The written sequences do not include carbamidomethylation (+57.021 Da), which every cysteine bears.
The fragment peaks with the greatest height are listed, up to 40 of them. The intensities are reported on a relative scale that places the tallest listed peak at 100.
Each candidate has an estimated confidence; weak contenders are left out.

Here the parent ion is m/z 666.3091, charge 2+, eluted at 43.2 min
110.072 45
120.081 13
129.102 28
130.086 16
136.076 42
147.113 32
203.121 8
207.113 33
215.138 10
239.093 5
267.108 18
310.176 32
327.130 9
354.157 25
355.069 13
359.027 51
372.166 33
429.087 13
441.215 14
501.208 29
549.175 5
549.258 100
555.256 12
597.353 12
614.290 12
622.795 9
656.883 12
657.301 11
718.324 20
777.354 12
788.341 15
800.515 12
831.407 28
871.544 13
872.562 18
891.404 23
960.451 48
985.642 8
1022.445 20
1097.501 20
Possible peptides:
- SFHELYNMYK | firm, 99%
Modifications: none | Precursor error: +1.5 ppm | Bond coverage: 9 of 9 | From protein: Unconventional myosin-VI (MYO6, Q9UM54) | Location: 710-719
Fragment assignments: 110.072 imm. H, 120.081 imm. F, 129.102 y1-H2O, 130.086 y1-NH3, 136.076 imm. Y, 147.113 y1, 207.113 a2, 267.108 internal HE, 310.176 y2, 354.157 b3-H2O, 372.166 b3, 441.215 y3, 501.208 b4, 549.258 y8^2, 555.256 y4, 614.290 b5, 622.795 y9^2, 657.301 p-H2O^2, 718.324 y5, 777.354 b6, 831.407 y6, 891.404 b7, 960.451 y7, 1022.445 b8, 1097.501 y8

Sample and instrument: Source species: Homo sapiens. For these spectra the fragmentation method was HCD.